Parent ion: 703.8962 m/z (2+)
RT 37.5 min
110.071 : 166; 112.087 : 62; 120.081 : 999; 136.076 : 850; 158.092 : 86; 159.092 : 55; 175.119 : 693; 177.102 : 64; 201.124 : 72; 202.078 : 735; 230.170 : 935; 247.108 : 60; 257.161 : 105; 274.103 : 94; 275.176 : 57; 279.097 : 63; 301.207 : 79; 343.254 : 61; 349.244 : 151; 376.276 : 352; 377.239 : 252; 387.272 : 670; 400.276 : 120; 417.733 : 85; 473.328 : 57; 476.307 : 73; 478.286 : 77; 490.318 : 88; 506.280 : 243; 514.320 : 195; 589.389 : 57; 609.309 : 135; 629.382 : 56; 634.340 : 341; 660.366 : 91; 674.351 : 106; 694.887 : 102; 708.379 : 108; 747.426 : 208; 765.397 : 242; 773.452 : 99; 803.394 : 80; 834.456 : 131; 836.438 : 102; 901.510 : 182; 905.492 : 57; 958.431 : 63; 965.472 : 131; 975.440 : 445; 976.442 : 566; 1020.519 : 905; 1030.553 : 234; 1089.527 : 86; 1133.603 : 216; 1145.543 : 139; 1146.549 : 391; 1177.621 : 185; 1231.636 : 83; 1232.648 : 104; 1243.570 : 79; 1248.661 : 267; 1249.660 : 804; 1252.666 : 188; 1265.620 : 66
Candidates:
1) (tmt)-FEQLSADLVR (prob. 99%)
Molecular formula: C60[13C]4H104N15[15N]O19; Precursor mass error: +0.7 ppm; Explained intensity: 48%; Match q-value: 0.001; Residues whose order the peaks leave open: none
Fragment assignments: F immonium 120.081; whole tag 230.170; b7+ 1020.519; y1+ 175.119; y3+ 387.272; b3+ 634.340; b1+ 377.239; b2+ 506.280; y9+ 1030.553; b8+ 1133.603; b4+ 747.426; y8+ 901.510; a1+ 349.244; b5+ 834.456; y2-NH3+ 257.161; precursor-H2O++ 694.887; y7+ 773.452; internal SAD 274.103; y6+ 660.366; y1-NH3+ 158.092; a2+ 478.286; internal LS 201.124; R-NH3 immonium 112.087; b6+ 905.492

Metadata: The biological source of the sample is Chryseobacterium sp. P567. The sample: strain: WX1; material: cells; time: 24 h; medium: doxycycline degradation medium. Digestion was done with trypsin. Instrument used: Orbitrap Exploris 480. Fragmentation used: HCD.